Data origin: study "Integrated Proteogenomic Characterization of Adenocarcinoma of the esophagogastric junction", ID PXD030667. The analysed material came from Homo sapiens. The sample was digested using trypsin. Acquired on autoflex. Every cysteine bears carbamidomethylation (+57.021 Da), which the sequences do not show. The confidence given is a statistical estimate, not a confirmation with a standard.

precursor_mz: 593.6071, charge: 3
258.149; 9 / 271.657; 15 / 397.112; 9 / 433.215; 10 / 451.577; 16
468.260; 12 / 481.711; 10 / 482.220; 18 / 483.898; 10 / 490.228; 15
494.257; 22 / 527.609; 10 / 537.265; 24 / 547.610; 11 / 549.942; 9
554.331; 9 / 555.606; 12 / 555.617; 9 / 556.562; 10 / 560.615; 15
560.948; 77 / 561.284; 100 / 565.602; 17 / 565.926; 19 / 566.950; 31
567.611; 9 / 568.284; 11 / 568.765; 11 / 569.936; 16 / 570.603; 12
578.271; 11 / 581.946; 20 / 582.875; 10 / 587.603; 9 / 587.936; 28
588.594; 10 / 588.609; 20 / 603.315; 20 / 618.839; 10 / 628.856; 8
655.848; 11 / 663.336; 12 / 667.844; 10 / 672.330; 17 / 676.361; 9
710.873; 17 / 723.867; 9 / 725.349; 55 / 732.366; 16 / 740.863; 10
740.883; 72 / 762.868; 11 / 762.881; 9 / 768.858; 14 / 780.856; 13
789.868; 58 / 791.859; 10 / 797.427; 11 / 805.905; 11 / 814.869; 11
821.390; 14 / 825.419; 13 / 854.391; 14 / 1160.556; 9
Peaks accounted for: 271.657 = y(4)^2+; 433.215 = y(6)^2+ +RS(ph); 490.228 = y(7)^2+ +N; 603.315 = y(9)^2+ +IL; 667.844 = y(10)^2+ +E; 725.349 = y(11)^2+ +D; 483.898 = y(11)^3+; 789.868 = y(12)^2+ +E; 854.391 = y(13)^2+ +E; 481.711 = y(7)-NH3^2+; 554.331 = y(9)-H3PO4^2+; 618.839 = y(10)-H3PO4^2+; 676.361 = y(11)-H3PO4^2+; 740.883 = y(12)-H3PO4^2+; 780.856 = y(12)-H2O^2+; 560.948 = parent-H3PO4^3+; 587.603 = parent-H2O^3+; 587.936 = parent-NH3^3+; 561.284 = parent-H3PO4^3+ 13C
What it could be:
1) AEEDEILNRS(ph)PRNR (almost certain)
PTMs: phosphorylation on S10
Calculated mass: 1777.8108 Da
Error: -6.4 ppm
Bonds covered: 8 of 13
From protein: Calnexin (CANX, P27824)
Residues the ladder does not order: R9-S10, P11-R14